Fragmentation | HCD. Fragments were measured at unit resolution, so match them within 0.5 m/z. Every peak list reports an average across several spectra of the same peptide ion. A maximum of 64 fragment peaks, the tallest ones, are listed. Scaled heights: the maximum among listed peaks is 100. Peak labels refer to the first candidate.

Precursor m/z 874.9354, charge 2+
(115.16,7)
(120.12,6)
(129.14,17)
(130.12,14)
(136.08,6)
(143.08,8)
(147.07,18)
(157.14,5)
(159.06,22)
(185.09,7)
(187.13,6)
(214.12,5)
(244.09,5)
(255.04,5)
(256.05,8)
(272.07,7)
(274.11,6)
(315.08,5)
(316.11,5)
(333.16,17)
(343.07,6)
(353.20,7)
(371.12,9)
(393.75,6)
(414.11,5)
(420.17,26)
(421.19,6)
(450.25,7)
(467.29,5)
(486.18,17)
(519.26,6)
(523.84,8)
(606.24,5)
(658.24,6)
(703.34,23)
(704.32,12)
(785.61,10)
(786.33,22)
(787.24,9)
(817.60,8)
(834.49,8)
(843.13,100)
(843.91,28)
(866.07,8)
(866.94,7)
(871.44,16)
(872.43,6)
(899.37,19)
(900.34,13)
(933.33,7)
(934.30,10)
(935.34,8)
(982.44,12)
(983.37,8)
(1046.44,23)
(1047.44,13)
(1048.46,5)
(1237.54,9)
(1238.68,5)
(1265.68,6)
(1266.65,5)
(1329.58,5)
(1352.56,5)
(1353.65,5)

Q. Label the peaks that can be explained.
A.
147.07 → y1
333.16 → y2
420.17 → y3
519.26 → y4
606.24 → y5
703.34 → y6
817.60 → y14(2+)
272.07 → b2
371.12 → b3
486.18 → b4
658.24 → b6
786.33 → b7
899.37 → b8
1046.44 → b9
1329.58 → b12
129.14 → y1-H2O
315.08 → y2-H2O
255.04 → b2-NH3
353.20 → b3-H2O
244.09 → a2
343.07 → a3
871.44 → a8
866.07 → precursor-H2O(2+)
159.06 → immonium W
421.19 → y3 iso1
704.32 → y6 iso1
787.24 → b7 iso1
900.34 → b8 iso1
1047.44 → b9 iso1

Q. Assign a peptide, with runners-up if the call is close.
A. DRVDTAQIM(ox)PSVSWK - very high

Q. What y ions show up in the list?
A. y1, y2, y3, y4, y5, y6 and y14.

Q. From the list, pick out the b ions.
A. b2, b3, b4, b6, b7, b8, b9 and b12.

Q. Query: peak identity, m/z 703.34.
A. The signal at m/z 703.34 corresponds to y6, namely the last 6 residues (PSVSWK), charge 1+.